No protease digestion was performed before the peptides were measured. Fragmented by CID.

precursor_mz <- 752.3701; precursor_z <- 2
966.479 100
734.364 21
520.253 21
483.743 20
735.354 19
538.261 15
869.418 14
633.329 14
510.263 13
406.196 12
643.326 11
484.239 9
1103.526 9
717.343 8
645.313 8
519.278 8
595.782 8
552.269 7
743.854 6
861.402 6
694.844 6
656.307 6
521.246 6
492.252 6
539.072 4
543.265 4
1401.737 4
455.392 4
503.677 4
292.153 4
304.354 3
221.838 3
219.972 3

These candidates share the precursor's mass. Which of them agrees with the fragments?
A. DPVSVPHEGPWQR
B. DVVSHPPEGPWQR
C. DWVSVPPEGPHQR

DVVSHPPEGPWQR, choice B.

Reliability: 99%
Peak identities: {"966.48": "y8", "520.25": "b5-18", "483.74": "y8^2", "538.26": "b5", "869.42": "y7", "510.26": "a5", "643.33": "y5", "1103.53": "y9", "645.31": "y11^2", "595.78": "y10^2", "552.27": "y9^2", "743.85": "prec-17^2", "861.40": "b8", "694.84": "y12^2", "656.31": "b12-18^2", "543.27": "y9-18^2"}